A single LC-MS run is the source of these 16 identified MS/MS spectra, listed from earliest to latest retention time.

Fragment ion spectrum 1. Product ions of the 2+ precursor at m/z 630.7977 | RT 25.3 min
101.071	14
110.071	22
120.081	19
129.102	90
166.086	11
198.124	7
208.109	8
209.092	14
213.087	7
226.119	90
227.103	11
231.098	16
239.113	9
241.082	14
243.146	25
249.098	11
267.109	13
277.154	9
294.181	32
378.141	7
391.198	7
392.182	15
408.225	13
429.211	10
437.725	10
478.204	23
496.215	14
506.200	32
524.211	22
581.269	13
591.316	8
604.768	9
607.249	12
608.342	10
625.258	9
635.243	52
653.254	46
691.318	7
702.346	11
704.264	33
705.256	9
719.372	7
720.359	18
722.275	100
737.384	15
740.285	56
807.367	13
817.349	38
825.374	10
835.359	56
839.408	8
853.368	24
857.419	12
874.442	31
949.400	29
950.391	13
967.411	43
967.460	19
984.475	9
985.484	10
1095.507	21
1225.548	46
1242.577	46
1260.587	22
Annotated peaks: 101.071 imm(Q); 110.071 imm(H); 120.081 imm(F); 166.086 y1; 231.098 a2; 239.113 int HE-CO; 241.082 b2-H2O; 243.146 int NK; 249.098 int HE-H2O; 267.109 int HE; 277.154 y2-NH3; 294.181 y2; 391.198 y3-NH3; 408.225 y3; 429.211 y7-NH3++; 437.725 y7++; 496.215 a4; 506.200 b4-H2O; 524.211 b4; 591.316 y5-NH3; 608.342 y5; 625.258 a5; 635.243 b5-H2O; 653.254 b5; 719.372 y6-H2O; 720.359 y6-NH3; 722.275 b6-H2O; 737.384 y6; 740.285 b6; 825.374 a7; 835.359 b7-H2O; 853.368 b7; 857.419 y7-NH3; 874.442 y7; 949.400 b8-H2O; 950.391 b8-NH3; 967.411 b8; 985.484 y8-NH3; 1095.507 b9; 1260.587 p
Proposed peptide: EEQHESINKF
Assignment confidence: near certain, 99%
Intensity explained: 62%; Bond coverage: 7 of 9; Species: Homo sapiens

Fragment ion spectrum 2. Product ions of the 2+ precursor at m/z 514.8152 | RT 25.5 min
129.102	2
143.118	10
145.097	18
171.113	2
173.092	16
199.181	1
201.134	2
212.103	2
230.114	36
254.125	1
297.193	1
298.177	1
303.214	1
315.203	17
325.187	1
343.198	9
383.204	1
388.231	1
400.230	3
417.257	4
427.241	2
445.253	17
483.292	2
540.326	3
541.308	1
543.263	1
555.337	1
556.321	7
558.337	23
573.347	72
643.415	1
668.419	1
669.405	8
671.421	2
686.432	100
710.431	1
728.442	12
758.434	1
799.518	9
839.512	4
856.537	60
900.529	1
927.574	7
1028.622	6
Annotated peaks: 129.102 y1-H2O; 143.118 int GI-CO; 145.097 a2; 171.113 int GI; 173.092 b2; 212.103 b3-H2O; 230.114 b3; 303.214 y2; 315.203 a4; 325.187 b4-H2O; 343.198 b4; 400.230 y3-NH3; 417.257 y3; 427.241 int GVNR; 556.321 y5-NH3; 573.347 y5; 669.405 y6-NH3; 686.432 y6; 799.518 y7; 839.512 y8-NH3; 856.537 y8; 927.574 y9; 1028.622 p
Proposed peptide: TAGIIGVNRK
Assignment confidence: near certain, 99%
Intensity explained: 83%; Bond coverage: 7 of 9; Species: Homo sapiens

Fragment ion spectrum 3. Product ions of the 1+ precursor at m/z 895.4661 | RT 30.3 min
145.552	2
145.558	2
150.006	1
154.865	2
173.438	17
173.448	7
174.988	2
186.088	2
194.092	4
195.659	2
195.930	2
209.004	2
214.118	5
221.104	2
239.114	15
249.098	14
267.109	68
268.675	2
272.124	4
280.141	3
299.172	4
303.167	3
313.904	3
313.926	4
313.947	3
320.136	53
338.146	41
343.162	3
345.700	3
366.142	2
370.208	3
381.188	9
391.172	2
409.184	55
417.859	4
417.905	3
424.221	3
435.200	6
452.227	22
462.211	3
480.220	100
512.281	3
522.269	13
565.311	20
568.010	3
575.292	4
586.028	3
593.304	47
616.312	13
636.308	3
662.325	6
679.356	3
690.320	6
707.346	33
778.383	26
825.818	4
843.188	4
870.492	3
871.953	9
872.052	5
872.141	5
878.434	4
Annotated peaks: 186.088 int NA; 214.118 int AAA; 239.114 a2; 267.109 b2; 272.124 int EAA; 299.172 int ALN; 303.167 y3; 338.146 b3; 343.162 int EAAA; 370.208 int AALN; 381.188 a4; 391.172 b4-H2O; 409.184 b4; 452.227 a5; 462.211 b5-H2O; 480.220 b5; 565.311 a6; 575.292 b6-H2O; 593.304 b6; 679.356 a7; 690.320 b7-NH3; 707.346 b7; 778.383 b8; 878.434 p-NH3
Proposed peptide: HEAAALNAV
Assignment confidence: near certain, 99%
Intensity explained: 68%; Bond coverage: 7 of 8

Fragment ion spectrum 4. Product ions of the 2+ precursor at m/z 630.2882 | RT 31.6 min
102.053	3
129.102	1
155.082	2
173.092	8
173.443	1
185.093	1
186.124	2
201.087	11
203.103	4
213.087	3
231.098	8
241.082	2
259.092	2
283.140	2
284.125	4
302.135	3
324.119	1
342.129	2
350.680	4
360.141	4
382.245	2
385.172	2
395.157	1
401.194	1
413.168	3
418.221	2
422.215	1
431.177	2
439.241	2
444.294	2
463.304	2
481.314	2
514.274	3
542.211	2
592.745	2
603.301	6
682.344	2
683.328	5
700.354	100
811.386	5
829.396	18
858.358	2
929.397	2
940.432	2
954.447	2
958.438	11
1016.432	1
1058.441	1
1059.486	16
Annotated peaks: 155.082 int PG; 173.092 a2; 201.087 b2; 203.103 int ET-CO; 213.087 int ET-H2O; 231.098 int ET; 241.082 int EE-H2O; 259.092 int EE; 283.140 int PGQ; 284.125 b3-H2O; 302.135 b3; 342.129 int ETE-H2O; 350.680 y6++; 360.141 int ETE; 401.194 y3-NH3; 413.168 b4-H2O; 418.221 y3; 431.177 b4; 439.241 int PGQR; 542.211 b5-H2O; 603.301 y5; 683.328 y6-NH3; 700.354 y6; 811.386 y7-H2O; 829.396 y7; 940.432 y8-H2O; 958.438 y8; 1059.486 y9
Proposed peptide: AETEEPGQRGW
Assignment confidence: near certain, 99%
Intensity explained: 86%; Bond coverage: 6 of 10; Species: Homo sapiens

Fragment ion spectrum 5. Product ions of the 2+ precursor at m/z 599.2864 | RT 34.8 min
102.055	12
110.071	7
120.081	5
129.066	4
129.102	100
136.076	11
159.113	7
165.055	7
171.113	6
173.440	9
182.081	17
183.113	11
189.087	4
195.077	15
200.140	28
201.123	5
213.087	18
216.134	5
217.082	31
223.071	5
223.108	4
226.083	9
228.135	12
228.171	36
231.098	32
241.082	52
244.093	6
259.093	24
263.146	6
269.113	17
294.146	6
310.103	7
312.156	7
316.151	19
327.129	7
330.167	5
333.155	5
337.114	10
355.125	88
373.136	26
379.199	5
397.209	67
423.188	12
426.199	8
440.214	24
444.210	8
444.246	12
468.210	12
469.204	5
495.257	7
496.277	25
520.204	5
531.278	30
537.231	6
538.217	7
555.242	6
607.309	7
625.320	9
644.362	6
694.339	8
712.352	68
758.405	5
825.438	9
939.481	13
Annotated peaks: 102.055 a1; 136.076 imm(Y); 182.081 y1; 183.113 int IS-H2O; 189.087 int SE-CO; 200.140 int NI-CO; 201.123 int IS; 216.134 int KS; 217.082 int SE; 226.083 int EN-H2O; 228.135 int NI; 228.171 int VK; 231.098 a2; 241.082 b2-H2O; 244.093 int EN; 259.093 b2; 269.113 y2; 312.156 int ISE-H2O; 316.151 int SEV; 330.167 int ISE; 355.125 b3-H2O; 373.136 b3; 379.199 y3-H2O; 397.209 y3; 444.210 int ENIS; 444.246 int SEVK; 468.210 b4-H2O; 496.277 y4; 555.242 b5-H2O; 607.309 y5-H2O; 625.320 y5; 694.339 y6-H2O; 712.352 y6; 825.438 y7; 939.481 y8
Proposed peptide: EENISEVKSY
Assignment confidence: near certain, 99%
Intensity explained: 67%; Bond coverage: 8 of 9; Species: Homo sapiens

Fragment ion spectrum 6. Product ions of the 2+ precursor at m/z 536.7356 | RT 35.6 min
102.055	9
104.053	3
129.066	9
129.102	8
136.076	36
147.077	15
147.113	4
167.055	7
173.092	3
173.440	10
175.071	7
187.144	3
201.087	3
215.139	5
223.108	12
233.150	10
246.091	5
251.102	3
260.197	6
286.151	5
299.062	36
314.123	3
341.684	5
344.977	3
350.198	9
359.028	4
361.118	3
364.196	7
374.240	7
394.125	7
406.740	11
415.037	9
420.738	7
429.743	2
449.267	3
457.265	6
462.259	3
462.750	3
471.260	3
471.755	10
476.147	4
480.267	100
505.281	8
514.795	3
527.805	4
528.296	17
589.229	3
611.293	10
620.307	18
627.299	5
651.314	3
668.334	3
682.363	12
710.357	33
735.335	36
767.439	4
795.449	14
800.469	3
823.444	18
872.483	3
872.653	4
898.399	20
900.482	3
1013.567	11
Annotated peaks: 104.053 imm(M); 129.102 y1-H2O; 136.076 imm(Y); 147.077 a2; 147.113 y1; 175.071 b2; 260.197 y2; 361.118 int DMN; 374.240 y3; 394.125 int YDD; 476.147 int DDMN; 505.281 y4; 620.307 y5; 735.335 y6; 898.399 y7
Proposed peptide: SSYDDMNLK
Assignment confidence: near certain, 99%
Intensity explained: 28%; Bond coverage: 7 of 8; Species: Homo sapiens

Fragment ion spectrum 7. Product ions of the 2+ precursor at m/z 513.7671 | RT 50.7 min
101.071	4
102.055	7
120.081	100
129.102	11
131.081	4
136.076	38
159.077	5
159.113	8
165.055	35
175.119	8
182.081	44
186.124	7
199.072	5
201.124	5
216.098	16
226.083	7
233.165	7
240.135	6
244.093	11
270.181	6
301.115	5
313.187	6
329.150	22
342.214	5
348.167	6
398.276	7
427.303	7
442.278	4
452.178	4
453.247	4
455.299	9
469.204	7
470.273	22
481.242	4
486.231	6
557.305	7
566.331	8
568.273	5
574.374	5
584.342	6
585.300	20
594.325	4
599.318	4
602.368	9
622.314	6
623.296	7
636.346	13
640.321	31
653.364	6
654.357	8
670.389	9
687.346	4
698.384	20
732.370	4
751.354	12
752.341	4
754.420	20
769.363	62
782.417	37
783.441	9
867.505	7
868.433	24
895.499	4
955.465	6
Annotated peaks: 102.055 imm(E); 120.081 imm(F); 136.076 imm(Y); 182.081 y1; 216.098 a2; 226.083 b2-H2O; 244.093 b2; 270.181 int GVL; 301.115 b3; 329.150 y2; 342.214 int GKGV; 398.276 int KGVL; 469.204 b5-NH3; 486.231 b5; 557.305 a6; 568.273 b6-NH3; 585.300 b6; 670.389 a7; 698.384 b7; 783.441 y7
Proposed peptide: NEGKGVLFY
Assignment confidence: near certain, 99%
Intensity explained: 43%; Bond coverage: 6 of 8; Species: Homo sapiens
Probable co-eluting peptide: RLAEPSQLL [z=2] - 470.273 b4; 654.357 b6; 782.417 b7; 895.499 b8

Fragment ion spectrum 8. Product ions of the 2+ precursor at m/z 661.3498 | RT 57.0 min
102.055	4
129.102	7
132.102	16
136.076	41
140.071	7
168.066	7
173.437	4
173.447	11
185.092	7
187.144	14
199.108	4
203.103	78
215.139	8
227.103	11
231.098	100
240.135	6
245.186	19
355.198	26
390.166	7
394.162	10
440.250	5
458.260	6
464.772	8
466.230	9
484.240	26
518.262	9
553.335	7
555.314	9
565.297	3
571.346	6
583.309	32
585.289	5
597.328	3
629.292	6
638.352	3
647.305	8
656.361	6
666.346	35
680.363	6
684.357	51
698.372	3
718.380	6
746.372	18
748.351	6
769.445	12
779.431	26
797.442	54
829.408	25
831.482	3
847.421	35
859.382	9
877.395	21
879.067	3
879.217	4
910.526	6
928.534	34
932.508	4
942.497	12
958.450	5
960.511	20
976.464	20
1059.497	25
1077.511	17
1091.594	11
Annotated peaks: 102.055 imm(E); 132.102 y1; 136.076 imm(Y); 187.144 int TL-CO; 199.108 int PE-CO; 203.103 a2; 215.139 int TL; 227.103 int PE; 231.098 b2; 245.186 y2; 355.198 int PEK; 390.166 int EYP; 394.162 b3; 458.260 int KEVT; 464.772 y8++; 484.240 int PEKE; 518.262 int YPEK; 583.309 int PEKEV; 684.357 int PEKEVT; 748.351 b6; 831.482 y7; 859.382 b7-H2O; 877.395 b7; 910.526 y8-H2O; 928.534 y8; 958.450 b8-H2O; 976.464 b8; 1059.497 b9-H2O; 1077.511 b9; 1091.594 y9
Proposed peptide: TEYPEKEVTLI
Assignment confidence: near certain, 99%
Intensity explained: 62%; Bond coverage: 8 of 10; Species: Homo sapiens

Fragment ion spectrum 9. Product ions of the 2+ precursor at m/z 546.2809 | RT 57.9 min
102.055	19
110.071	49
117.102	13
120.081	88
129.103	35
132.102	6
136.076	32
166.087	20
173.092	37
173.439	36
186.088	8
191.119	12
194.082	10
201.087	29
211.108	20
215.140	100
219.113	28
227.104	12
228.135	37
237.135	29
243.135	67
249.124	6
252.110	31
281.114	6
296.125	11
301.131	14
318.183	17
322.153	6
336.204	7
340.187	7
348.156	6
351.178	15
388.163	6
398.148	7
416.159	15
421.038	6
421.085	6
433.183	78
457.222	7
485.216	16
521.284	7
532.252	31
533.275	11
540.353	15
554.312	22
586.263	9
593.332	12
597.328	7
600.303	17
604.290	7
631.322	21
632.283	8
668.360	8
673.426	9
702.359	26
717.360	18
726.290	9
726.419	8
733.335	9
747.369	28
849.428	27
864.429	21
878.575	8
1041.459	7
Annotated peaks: 102.055 imm(E); 110.071 imm(H); 120.081 imm(F); 136.076 imm(Y); 191.119 int FA-CO; 215.140 a2; 219.113 int FA; 237.135 int VH; 243.135 b2; 252.110 int HN; 296.125 y2; 318.183 int FAV; 336.204 int VVH; 348.156 int EFA; 351.178 int VHN; 416.159 y3-NH3; 433.183 y3; 532.252 y4; 631.322 y5; 702.359 y6; 849.428 y7
Proposed peptide: LEFAVVHNY
Assignment confidence: near certain, 99%
Intensity explained: 55%; Bond coverage: 6 of 8; Species: Homo sapiens

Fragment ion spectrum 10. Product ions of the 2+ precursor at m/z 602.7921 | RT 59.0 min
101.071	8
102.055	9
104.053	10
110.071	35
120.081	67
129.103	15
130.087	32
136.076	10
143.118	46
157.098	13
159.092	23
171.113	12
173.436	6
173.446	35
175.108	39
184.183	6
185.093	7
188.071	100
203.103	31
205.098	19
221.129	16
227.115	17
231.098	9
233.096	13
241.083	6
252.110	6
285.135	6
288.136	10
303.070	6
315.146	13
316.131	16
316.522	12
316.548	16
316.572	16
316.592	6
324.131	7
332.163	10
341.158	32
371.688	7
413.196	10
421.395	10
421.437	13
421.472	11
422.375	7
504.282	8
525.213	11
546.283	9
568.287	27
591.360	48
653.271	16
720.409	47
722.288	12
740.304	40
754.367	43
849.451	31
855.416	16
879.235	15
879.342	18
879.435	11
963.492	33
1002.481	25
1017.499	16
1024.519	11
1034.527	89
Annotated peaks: 110.071 imm(H); 120.081 imm(F); 159.092 imm(W); 175.108 a2; 185.093 b2-H2O; 203.103 b2; 227.115 y2; 324.131 y3-NH3; 332.163 b3-H2O; 341.158 y3; 568.287 y5; 754.367 y6; 855.416 y7; 1002.481 y8
Proposed peptide: TTFTWNINHA
Assignment confidence: near certain, 99%
Intensity explained: 29%; Bond coverage: 6 of 9; Species: Homo sapiens

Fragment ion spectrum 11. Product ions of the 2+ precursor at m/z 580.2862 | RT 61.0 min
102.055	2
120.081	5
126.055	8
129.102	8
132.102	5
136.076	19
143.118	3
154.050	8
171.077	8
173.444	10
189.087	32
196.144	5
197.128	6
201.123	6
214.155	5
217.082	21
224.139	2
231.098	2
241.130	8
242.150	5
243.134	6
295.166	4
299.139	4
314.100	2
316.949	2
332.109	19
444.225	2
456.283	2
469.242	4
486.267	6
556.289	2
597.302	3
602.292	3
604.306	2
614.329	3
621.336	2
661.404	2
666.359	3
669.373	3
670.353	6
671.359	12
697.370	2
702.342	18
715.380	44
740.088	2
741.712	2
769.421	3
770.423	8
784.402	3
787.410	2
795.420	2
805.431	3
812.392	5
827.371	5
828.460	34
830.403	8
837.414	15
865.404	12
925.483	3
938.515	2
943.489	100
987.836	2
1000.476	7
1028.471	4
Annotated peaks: 102.055 imm(E); 132.102 y1; 136.076 imm(Y); 189.087 a2; 217.082 b2; 295.166 y2; 314.100 b3-H2O; 332.109 b3; 486.267 int DITR; 597.302 y4-NH3; 614.329 y4; 697.370 y5-H2O; 702.342 b6; 715.380 y5; 828.460 y6; 837.414 a7; 865.404 b7; 925.483 y7-H2O; 943.489 y7; 1000.476 a8; 1028.471 b8
Proposed peptide: SEDITRYYL
Assignment confidence: near certain, 99%
Intensity explained: 65%; Bond coverage: 7 of 8; Species: Homo sapiens

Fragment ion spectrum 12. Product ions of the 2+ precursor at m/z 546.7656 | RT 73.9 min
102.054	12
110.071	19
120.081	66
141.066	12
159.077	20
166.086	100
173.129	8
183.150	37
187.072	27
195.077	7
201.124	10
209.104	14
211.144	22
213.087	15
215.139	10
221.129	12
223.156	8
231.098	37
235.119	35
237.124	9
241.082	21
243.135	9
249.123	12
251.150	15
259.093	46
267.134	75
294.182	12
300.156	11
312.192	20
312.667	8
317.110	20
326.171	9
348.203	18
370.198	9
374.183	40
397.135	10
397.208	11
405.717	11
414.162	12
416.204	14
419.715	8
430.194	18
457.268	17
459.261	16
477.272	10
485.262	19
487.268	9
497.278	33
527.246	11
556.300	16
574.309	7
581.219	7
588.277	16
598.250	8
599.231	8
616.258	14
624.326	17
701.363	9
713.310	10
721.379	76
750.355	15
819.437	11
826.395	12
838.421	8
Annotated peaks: 102.054 imm(E); 120.081 imm(F); 159.077 a2; 166.086 y1; 187.072 b2; 249.123 y2-H2O; 267.134 y2; 294.182 int PIT-H2O; 300.156 b3; 312.192 int PIT; 317.110 int SND; 326.171 int DPI; 414.162 int SNDP; 430.194 int ISND; 459.261 y4-H2O; 477.272 y4; 598.250 b6-H2O; 599.231 b6-NH3; 616.258 b6; 713.310 b7; 826.395 b8
Proposed peptide: GEISNDPITF
Assignment confidence: near certain, 99%
Intensity explained: 40%; Bond coverage: 6 of 9; Species: Homo sapiens
Probable co-eluting peptide: EELPHIHAF [z=2] - 237.124 y2; 259.093 b2; 374.183 y3; 487.268 y4; 624.326 y5; 721.379 y6

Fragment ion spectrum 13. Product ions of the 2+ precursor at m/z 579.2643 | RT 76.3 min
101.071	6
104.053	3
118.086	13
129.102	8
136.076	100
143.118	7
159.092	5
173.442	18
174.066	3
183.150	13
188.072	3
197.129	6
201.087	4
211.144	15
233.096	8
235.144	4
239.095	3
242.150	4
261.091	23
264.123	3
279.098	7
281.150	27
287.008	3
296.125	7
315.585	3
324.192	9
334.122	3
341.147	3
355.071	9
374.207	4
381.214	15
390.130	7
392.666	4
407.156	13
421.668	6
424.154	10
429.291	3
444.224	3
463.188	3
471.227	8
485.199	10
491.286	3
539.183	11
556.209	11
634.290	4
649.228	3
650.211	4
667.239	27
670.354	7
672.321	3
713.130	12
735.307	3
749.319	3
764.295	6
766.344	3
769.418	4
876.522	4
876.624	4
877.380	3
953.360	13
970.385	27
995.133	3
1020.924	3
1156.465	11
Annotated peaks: 101.071 imm(Q); 104.053 imm(M); 118.086 y1; 136.076 imm(Y); 183.150 int PL-CO; 211.144 int PL; 233.096 a2; 261.091 b2; 279.098 int YD; 281.150 y2; 341.147 int DQP; 374.207 int PLY; 407.156 int YDQ; 424.154 b3; 491.286 y4; 539.183 b4; 649.228 b5-H2O; 650.211 b5-NH3; 667.239 b5; 764.295 b6; 877.380 b7
Proposed peptide: MEYDQPLYV
Assignment confidence: near certain, 99%
Intensity explained: 52%; Bond coverage: 7 of 8; Species: Homo sapiens

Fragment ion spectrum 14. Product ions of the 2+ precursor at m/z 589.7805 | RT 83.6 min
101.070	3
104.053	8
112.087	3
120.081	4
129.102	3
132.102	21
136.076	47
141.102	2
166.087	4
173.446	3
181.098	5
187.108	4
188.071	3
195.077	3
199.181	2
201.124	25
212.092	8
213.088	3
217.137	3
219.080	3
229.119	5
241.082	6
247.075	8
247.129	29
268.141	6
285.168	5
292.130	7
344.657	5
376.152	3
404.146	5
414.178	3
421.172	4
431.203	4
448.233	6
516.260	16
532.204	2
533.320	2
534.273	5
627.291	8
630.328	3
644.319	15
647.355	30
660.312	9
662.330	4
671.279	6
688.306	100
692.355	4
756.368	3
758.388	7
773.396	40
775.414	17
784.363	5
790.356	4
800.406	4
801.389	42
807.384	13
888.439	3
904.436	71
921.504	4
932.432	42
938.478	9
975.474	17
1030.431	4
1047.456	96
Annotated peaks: 101.070 imm(Q); 104.053 imm(M); 112.087 imm(R-NH3); 132.102 y1; 136.076 imm(Y); 213.088 a2; 219.080 int MD-CO; 229.119 y2-H2O; 241.082 b2; 247.075 int MD; 247.129 y2; 285.168 int QR; 292.130 int YQ; 344.657 b5++; 376.152 a3; 404.146 b3; 421.172 int EYQ; 448.233 int YQR; 516.260 int RLMD; 532.204 b4; 630.328 y5-NH3; 647.355 y5; 660.312 a5; 671.279 b5-NH3; 688.306 b5; 758.388 y6-NH3; 773.396 a6; 775.414 y6; 784.363 b6-NH3; 801.389 b6; 904.436 a7; 932.432 b7; 938.478 y7; 1030.431 b8-NH3; 1047.456 b8
Proposed peptide: [-17.0265]-QEYQRLMDI
Assignment confidence: near certain, 99%
Intensity explained: 80%; Bond coverage: 7 of 8; Species: Homo sapiens

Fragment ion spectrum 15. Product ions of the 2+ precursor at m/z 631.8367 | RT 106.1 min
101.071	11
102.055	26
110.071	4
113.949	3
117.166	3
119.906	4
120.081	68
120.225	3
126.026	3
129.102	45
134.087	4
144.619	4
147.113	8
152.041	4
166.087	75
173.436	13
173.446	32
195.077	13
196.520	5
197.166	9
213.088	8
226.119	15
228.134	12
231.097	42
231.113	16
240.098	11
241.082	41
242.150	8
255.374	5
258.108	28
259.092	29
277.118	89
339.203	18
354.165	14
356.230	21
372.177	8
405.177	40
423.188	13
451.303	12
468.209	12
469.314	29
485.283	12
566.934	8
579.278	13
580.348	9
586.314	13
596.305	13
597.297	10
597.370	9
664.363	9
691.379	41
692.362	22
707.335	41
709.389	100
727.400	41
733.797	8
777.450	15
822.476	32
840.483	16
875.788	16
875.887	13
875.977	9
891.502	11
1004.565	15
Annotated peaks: 101.071 imm(Q); 102.055 a1; 120.081 imm(F); 166.087 y1; 228.134 int LN; 231.097 a2; 240.098 int QE-H2O; 241.082 b2-H2O; 242.150 int IQ; 258.108 int QE; 259.092 b2; 277.118 y2-H2O; 354.165 b3-H2O; 356.230 int LNK; 372.177 b3; 405.177 y3-H2O; 423.188 y3; 468.209 b4-H2O; 469.314 int LNKL; 596.305 b5-H2O; 709.389 b6-H2O; 727.400 b6; 777.450 y6; 822.476 b7-H2O; 840.483 b7; 891.502 y7
Proposed peptide: EELNKLIQEF
Assignment confidence: near certain, 99%
Intensity explained: 63%; Bond coverage: 6 of 9; Species: Homo sapiens

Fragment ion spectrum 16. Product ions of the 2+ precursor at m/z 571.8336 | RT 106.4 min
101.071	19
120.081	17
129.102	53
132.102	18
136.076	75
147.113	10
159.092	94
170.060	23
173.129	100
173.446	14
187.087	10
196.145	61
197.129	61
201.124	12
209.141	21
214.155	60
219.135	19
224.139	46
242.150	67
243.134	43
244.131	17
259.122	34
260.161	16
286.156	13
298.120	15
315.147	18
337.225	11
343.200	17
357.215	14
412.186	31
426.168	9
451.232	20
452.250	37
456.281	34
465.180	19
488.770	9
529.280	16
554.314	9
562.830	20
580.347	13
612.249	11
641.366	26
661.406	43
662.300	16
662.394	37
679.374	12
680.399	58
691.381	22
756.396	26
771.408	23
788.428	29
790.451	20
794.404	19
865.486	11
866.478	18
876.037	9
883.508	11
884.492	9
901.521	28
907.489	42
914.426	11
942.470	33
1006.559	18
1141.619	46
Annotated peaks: 101.071 a1; 132.102 y1; 159.092 imm(W); 214.155 a2; 224.139 b2-H2O; 242.150 b2; 243.134 y2-NH3; 260.161 y2; 337.225 b3-H2O; 343.200 int DKV; 357.215 int IDK; 452.250 b4-H2O; 456.281 int IDKV; 529.280 int DKVW; 562.830 p-H2O++; 580.347 b5-H2O; 680.399 b6-NH3; 771.408 y6-NH3; 788.428 y6; 865.486 b7-H2O; 866.478 b7-NH3; 883.508 b7; 884.492 y7-NH3; 901.521 y7
Proposed peptide: QLIDKVWQL
Assignment confidence: near certain, 99%
Intensity explained: 40%; Bond coverage: 4 of 8; Species: Homo sapiens

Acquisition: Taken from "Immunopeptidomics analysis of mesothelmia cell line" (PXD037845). Taxonomy: Homo sapiens. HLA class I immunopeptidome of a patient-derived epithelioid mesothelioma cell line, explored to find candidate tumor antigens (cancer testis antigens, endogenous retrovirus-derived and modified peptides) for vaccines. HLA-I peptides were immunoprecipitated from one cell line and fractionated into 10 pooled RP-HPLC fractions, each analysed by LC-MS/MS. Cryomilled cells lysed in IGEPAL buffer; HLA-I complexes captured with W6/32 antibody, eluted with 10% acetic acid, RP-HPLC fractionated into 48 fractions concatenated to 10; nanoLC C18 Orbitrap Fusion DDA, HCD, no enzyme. No protease step here; the peptides were measured undigested. Spectra from Orbitrap Fusion.